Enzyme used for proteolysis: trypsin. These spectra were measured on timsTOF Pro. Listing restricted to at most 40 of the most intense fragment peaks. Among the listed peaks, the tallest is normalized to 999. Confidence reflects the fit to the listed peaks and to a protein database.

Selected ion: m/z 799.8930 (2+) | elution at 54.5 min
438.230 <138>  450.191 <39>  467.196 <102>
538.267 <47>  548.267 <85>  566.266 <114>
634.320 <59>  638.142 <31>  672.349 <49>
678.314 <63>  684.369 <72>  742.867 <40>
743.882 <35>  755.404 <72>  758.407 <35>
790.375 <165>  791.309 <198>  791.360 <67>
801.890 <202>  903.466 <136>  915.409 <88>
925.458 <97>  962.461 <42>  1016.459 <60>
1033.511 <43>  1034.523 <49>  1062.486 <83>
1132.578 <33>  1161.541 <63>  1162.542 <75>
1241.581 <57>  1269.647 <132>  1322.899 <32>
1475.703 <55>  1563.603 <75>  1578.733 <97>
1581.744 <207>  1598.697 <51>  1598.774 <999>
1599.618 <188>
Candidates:
* NSQHVFMAFVYQK (prob. 99%)
Modifications: none
Monoisotopic mass: 1597.7711 Da
Mass error: +0.2 ppm
Cleavages seen: 8 of 12
Neutral mass: 1597.771 Da
Peak identities:
1598.774 → p
438.230 → y3
1269.647 → y10
566.266 → b5
467.196 → b4
915.409 → b8
1062.486 → b9
1162.542 → b10 M+1
684.369 → y5
755.404 → y6
1161.541 → b10
1034.523 → y8 M+1
538.267 → a5
1033.511 → y8
742.867 → y12^2+
1132.578 → y9